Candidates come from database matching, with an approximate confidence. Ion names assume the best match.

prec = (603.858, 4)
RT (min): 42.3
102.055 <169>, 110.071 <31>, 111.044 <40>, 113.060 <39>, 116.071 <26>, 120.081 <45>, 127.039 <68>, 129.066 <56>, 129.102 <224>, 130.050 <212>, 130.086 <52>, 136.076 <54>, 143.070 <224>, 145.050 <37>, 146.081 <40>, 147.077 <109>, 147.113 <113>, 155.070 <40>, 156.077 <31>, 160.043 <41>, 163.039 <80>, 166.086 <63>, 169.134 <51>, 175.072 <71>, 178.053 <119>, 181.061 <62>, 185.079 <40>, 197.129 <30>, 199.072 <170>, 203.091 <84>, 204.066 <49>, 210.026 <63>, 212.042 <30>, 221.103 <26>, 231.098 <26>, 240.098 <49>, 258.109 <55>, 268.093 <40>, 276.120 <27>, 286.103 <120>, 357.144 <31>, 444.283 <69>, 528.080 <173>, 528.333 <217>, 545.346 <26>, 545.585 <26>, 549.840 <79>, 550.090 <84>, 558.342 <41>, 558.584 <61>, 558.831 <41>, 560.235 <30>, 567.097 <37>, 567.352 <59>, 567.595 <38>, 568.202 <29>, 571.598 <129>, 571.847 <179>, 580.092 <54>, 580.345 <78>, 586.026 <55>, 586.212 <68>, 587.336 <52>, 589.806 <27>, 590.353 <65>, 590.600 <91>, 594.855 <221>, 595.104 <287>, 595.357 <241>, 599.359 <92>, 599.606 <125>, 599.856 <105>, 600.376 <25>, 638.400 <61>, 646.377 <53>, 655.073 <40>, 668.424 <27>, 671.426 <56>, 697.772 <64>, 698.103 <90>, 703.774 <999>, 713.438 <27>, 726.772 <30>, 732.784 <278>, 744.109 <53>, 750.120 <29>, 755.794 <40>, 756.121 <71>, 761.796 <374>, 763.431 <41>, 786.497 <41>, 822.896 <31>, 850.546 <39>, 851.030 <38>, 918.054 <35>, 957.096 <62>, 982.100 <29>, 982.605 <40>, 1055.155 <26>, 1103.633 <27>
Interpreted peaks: 102.055: a1, 129.102: y1-18, 130.050: b1, 130.086: y1-17, 147.113: y1, 199.072: b2-18, 276.120: a3, 286.103: b3-18, 444.283: y7^2+, 528.080: y18^4+, 528.333: y18^4+ iso1, 549.840: y19^4+, 550.090: y19^4+ iso1, 571.598: y20^4+, 571.847: y20^4+ iso1, 599.359: precursor-18^4+, 599.606: precursor-17^4+, 599.856: precursor-17^4+ iso1, 638.400: y16^3+, 646.377: y5, 671.426: y17^3+, 703.774: y18^3+, 713.438: y12-18^2+, 732.784: y19^3+, 761.796: y20^3+, 763.431: b14^2+, 786.497: y13^2+, 850.546: y14^2+, 957.096: y16^2+, 1055.155: y18^2+, 1103.633: y9
Proposed sequence: [Acetyl]-SSSPVNVKKLKVSELKEELKK, probability 0.99
Modifications: acetylation on the N-terminus
Formula: C107H190N28O34
Theoretical neutral mass: 2411.3999 Da
Share of listed intensity explained: 52%
Cleavages seen: 11 of 20
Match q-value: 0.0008
Species: Homo sapiens
Stretches of unproven order: N6-V7, K9-V12, S13-E14, L15-K16, E17-K20

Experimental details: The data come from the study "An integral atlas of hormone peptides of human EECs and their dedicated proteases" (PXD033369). The analysed material came from Homo sapiens. Sample conditions: genotype: CPE knockout. Prep note: protease digestion skipped. Mass spectrometer used: Orbitrap Exploris 480.